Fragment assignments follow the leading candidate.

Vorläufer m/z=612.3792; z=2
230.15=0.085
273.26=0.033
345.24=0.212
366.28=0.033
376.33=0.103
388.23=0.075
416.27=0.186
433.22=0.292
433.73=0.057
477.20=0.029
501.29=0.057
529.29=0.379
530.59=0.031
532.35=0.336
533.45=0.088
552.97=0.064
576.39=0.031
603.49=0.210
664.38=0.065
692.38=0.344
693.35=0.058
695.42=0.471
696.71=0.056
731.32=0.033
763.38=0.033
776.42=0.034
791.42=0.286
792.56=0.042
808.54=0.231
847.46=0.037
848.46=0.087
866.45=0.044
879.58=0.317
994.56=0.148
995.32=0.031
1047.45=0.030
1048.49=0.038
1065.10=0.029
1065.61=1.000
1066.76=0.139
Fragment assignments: 376.33 is y(1) +K[+229.1629]; 433.22 is y(2) +G; 532.35 is y(3) +V; 695.42 is y(4) +Y; 808.54 is y(5) +L; 879.58 is y(6) +A; 345.24 is b(1) +[+229.1629]-D; 416.27 is b(2) +A; 529.29 is b(3) +L; 692.38 is b(4) +Y; 791.42 is b(5) +V; 848.46 is b(6) +G; 388.23 is a(2); 501.29 is a(3); 664.38 is a(4); 763.38 is a(5); 603.49 is precursor-H2O++; 533.45 is y(3) 13C; 693.35 is b(4) 13C; 792.56 is b(5) 13C
Sequence: [+229.1629]-DALYVGK[+229.1629] (99%)
Modified residues: a TMT 6/10/11-plex tag on the N-terminus and a TMT 6/10/11-plex tag on K7; Molecular formula: C51[13C]8H96N10[15N]2O15; Calculated monoisotopic mass: 1222.7327 Da; Intensity explained: 66%; Bond coverage: 6 of 6; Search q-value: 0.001; Taxon: Escherichia coli; Observed mass: 1222.744 Da; Order taken from the database: none

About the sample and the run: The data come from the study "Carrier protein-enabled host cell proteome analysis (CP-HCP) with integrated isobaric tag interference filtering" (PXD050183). Taxon: Escherichia coli. Experimental condition: strain: DH5-alpha; material: cell lysate digest; medium: LB broth. Cleavage enzyme: trypsin. Spectra were recorded on Orbitrap Fusion using CID fragmentation. Fragment masses are of low resolution, good to about 0.5 m/z.